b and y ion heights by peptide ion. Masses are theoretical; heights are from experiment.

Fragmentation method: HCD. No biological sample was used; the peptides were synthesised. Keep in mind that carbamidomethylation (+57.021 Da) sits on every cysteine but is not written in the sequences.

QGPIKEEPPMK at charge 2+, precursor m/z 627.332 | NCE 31
147.113 = 20 [y1]
186.087 = 5 [b2]
278.153 = 7 [y2]
283.140 = 4 [b3]
375.206 = 19 [y3]
396.224 = 4 [b4]
429.723 = 8 [y7++]
440.232 = 4 [b8++]
472.259 = 100 [y4]
486.265 = 1 [y8++]
488.759 = 2 [b9++]
534.792 = 24 [y9++]
554.279 = 3 [b10++]
563.302 = 16 [y10++]
601.301 = 10 [y5]
653.362 = 1 [b6]
730.344 = 26 [y6]
782.404 = 9 [b7]
858.439 = 33 [y7]
879.457 = 2 [b8]
971.523 = 6 [y8]
1068.576 = 13 [y9]
1107.550 = 2 [b10]
1125.597 = 3 [y10]

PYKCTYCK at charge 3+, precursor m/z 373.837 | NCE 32
147.113 = 100 [y1]
307.143 = 85 [y2]
325.652 = 7 [b5++]
430.194 = 14 [y6++]
470.207 = 36 [y3]
571.254 = 23 [y4]
731.285 = 49 [y5]
859.380 = 15 [y6]

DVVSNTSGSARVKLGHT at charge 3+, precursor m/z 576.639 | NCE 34
120.066 = 26 [y1]
129.066 = 2 [y2++]
215.103 = 78 [b2]
257.124 = 16 [y2]
314.146 = 9 [y3]
314.171 = 7 [b3]
401.203 = 2 [b4]
427.230 = 6 [y4]
513.296 = 6 [y10++]
515.246 = 2 [b5]
556.812 = 17 [y11++]
607.336 = 18 [y12++]
664.357 = 30 [y13++]
707.873 = 100 [y14++]
707.886 = 100 [b14++]
757.408 = 67 [y15++]
1025.585 = 4 [y10]
1112.617 = 4 [y11]
1213.665 = 3 [y12]

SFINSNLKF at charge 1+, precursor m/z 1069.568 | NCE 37
166.086 = 10 [y1]
235.108 = 100 [b2]
294.181 = 45 [y2]
348.192 = 22 [b3]
462.235 = 7 [b4]
549.267 = 12 [b5]

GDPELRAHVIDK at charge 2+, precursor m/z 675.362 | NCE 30
147.113 = 7 [y1]
173.056 = 1 [b2]
262.140 = 16 [y2]
375.224 = 11 [y3]
438.720 = 5 [b8++]
476.290 = 5 [y8++]
488.254 = 10 [b9++]
544.796 = 4 [b10++]
589.338 = 100 [y10++]
602.309 = 10 [b11++]
668.336 = 1 [b6]
739.373 = 1 [b7]
876.432 = 4 [b8]
951.573 = 1 [y8]
975.501 = 6 [b9]
1080.616 = 1 [y9]
1088.585 = 7 [b10]
1177.669 = 1 [y10]
1203.612 = 4 [b11]

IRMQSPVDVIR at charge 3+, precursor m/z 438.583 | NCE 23
175.119 = 4 [y1]
194.139 = 1 [y3++]
201.120 = 3 [b3++]
251.653 = 4 [y4++]
265.149 = 4 [b4++]
270.192 = 3 [b2]
288.203 = 9 [y2]
308.665 = 16 [b5++]
349.713 = 54 [y6++]
357.192 = 33 [b6++]
387.271 = 15 [y3]
393.229 = 9 [y7++]
401.233 = 2 [b3]
406.726 = 6 [b7++]
464.239 = 4 [b8++]
502.298 = 100 [y4]
513.774 = 1 [b9++]
529.292 = 15 [b4]
600.830 = 4 [y10++]
601.367 = 22 [y5]
616.324 = 58 [b5]
698.420 = 31 [y6]
785.452 = 3 [y7]
812.445 = 3 [b7]
927.472 = 2 [b8]

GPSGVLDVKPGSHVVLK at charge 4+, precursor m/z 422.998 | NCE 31
147.113 = 31 [y1]
155.081 = 40 [b2]
242.114 = 10 [b3]
260.197 = 25 [y2]
298.200 = 3 [y5++]
322.203 = 2 [y9+++]
355.226 = 19 [y10+++]
359.265 = 12 [y3]
393.568 = 4 [y11+++]
398.203 = 3 [b5]
418.753 = 100 [y8++]
431.263 = 13 [y12+++]
458.334 = 12 [y4]
464.285 = 4 [y13+++]
482.801 = 25 [y9++]
483.293 = 17 [y14+++]
532.335 = 19 [y10++]
589.848 = 41 [y11++]
595.393 = 4 [y5]
646.390 = 61 [y12++]
695.924 = 8 [y13++]
724.435 = 5 [y14++]
739.446 = 9 [y7]
836.499 = 74 [y8]
964.594 = 5 [y9]

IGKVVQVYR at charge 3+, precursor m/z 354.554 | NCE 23
169.595 = 1 [y2++]
171.113 = 1 [b2]
175.119 = 2 [y1]
219.129 = 1 [y3++]
249.176 = 1 [b5++]
299.208 = 3 [b3]
313.205 = 2 [b6++]
338.182 = 11 [y2]
398.276 = 2 [b4]
437.251 = 16 [y3]
446.274 = 5 [y7++]
474.785 = 100 [y8++]
497.345 = 2 [b5]
565.309 = 11 [y4]
625.403 = 3 [b6]
664.378 = 16 [y5]
763.446 = 19 [y6]

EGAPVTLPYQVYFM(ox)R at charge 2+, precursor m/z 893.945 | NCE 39
175.119 = 27 [y1]
187.071 = 15 [b2]
258.108 = 9 [b3]
322.154 = 2 [y2]
355.161 = 4 [b4]
454.230 = 8 [b5]
469.223 = 5 [y3]
555.277 = 2 [b6]
560.268 = 2 [y8++]
632.286 = 9 [y4]
668.361 = 6 [b7]
731.354 = 5 [y5]
859.413 = 6 [y6]
1022.476 = 6 [y7]
1056.536 = 100 [b10]
1119.529 = 34 [y8]
1232.613 = 3 [y9]
1333.661 = 5 [y10]

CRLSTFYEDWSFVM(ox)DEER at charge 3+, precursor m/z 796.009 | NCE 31
175.119 = 64 [y1]
304.162 = 25 [y2]
397.671 = 9 [y6++]
433.204 = 26 [y3]
517.255 = 9 [b4]
548.231 = 32 [y4]
586.756 = 11 [b9++]
618.303 = 25 [b5]
695.266 = 64 [y5]
765.371 = 67 [b6]
794.335 = 67 [y6]
928.435 = 36 [b7]
941.403 = 62 [y7]
1028.435 = 63 [y8]
1057.477 = 29 [b8]
1172.504 = 100 [b9]